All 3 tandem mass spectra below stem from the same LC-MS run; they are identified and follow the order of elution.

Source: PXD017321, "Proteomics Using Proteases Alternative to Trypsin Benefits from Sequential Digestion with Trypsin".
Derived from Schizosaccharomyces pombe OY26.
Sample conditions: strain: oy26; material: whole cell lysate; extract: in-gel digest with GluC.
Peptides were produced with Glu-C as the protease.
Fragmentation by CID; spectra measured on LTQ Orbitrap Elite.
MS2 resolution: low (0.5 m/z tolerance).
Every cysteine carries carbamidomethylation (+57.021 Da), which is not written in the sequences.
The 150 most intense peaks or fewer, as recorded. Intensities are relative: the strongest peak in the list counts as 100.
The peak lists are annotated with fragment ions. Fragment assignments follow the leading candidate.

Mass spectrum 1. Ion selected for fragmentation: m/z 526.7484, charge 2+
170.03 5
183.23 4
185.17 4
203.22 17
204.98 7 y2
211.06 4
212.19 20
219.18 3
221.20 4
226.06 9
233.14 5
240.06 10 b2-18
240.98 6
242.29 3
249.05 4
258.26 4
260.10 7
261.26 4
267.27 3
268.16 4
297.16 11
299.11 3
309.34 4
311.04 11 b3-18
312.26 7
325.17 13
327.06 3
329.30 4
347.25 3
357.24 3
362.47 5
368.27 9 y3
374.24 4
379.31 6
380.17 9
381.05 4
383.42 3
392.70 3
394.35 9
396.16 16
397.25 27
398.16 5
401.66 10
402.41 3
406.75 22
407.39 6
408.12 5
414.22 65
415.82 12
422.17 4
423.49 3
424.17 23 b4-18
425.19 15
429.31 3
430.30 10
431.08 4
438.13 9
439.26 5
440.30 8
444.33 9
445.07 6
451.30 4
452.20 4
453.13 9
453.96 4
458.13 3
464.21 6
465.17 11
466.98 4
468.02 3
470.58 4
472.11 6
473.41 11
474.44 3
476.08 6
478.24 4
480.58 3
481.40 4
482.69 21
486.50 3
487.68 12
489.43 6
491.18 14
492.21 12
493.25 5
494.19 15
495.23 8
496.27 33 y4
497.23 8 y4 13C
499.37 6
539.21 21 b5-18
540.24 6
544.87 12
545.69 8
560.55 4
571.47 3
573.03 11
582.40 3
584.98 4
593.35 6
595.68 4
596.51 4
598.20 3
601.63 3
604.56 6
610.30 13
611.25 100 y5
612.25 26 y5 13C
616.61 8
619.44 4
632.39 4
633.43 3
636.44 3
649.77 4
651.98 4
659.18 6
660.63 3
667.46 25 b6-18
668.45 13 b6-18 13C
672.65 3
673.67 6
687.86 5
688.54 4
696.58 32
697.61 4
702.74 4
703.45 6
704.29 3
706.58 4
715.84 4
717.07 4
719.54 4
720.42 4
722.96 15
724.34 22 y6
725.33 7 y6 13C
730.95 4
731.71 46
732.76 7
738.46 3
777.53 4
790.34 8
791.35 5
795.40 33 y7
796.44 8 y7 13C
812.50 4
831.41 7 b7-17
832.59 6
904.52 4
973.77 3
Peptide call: QEAIDKYGE, 99%
Matched intensity: 27%
Bonds covered: 6 of 8

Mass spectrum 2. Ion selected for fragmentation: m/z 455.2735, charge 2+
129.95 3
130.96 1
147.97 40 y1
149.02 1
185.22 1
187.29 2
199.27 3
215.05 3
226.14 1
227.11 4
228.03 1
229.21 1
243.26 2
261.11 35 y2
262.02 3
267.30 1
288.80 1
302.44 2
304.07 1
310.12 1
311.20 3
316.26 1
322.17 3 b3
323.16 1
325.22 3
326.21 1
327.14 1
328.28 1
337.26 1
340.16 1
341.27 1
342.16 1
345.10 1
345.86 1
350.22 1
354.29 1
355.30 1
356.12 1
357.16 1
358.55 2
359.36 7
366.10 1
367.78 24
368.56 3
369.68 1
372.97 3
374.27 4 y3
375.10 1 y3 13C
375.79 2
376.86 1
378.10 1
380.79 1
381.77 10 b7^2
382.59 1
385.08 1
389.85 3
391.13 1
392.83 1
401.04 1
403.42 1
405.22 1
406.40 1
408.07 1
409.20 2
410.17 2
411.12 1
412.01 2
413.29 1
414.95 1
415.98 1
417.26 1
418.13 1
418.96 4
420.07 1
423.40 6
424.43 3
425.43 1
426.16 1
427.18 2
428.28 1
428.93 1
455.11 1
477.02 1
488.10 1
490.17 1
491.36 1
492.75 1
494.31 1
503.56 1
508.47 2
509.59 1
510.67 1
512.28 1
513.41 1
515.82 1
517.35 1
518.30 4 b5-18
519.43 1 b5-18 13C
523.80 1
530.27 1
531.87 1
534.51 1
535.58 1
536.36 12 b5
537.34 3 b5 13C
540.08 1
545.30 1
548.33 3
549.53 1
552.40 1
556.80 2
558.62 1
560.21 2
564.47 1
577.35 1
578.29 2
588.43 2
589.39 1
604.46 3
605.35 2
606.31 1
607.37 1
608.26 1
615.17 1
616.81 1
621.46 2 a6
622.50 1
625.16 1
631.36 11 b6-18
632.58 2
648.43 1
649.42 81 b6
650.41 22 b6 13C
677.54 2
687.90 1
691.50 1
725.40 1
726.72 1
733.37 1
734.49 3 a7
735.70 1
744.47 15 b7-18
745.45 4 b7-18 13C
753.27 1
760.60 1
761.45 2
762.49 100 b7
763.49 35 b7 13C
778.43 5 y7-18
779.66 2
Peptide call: LAHTLLLE, 99%
Matched intensity: 67%
Bonds covered: 4 of 7

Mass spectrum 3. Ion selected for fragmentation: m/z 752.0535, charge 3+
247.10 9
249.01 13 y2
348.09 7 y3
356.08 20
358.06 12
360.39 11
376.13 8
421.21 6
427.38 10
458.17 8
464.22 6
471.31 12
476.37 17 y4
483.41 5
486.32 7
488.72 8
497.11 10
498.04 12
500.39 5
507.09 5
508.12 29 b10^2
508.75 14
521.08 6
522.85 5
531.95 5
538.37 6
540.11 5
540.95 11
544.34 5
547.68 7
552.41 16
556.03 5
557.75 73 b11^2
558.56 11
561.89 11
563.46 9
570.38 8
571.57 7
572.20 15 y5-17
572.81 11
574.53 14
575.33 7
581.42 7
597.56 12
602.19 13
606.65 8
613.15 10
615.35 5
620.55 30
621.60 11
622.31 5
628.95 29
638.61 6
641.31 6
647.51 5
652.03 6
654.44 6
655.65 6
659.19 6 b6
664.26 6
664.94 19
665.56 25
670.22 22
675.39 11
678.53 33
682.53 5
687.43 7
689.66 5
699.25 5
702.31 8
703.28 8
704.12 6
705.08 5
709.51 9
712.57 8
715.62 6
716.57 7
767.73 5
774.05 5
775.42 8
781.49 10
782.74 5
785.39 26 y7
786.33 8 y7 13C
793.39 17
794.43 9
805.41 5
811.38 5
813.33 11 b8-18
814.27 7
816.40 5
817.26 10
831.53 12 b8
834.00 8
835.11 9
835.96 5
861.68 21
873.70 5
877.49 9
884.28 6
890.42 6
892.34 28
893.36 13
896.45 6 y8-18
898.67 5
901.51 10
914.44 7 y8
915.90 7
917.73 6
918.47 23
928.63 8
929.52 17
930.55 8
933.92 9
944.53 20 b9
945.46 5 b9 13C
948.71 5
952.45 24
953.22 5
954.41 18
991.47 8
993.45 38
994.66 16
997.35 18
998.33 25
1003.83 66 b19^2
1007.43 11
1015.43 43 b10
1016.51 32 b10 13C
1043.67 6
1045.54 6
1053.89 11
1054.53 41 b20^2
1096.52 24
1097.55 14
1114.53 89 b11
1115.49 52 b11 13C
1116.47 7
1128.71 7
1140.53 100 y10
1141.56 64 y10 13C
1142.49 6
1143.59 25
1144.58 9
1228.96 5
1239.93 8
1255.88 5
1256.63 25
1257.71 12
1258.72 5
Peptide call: TDSLNQATLAVPEEPVIQVTE, 90%
Matched intensity: 36%
Bonds covered: 11 of 20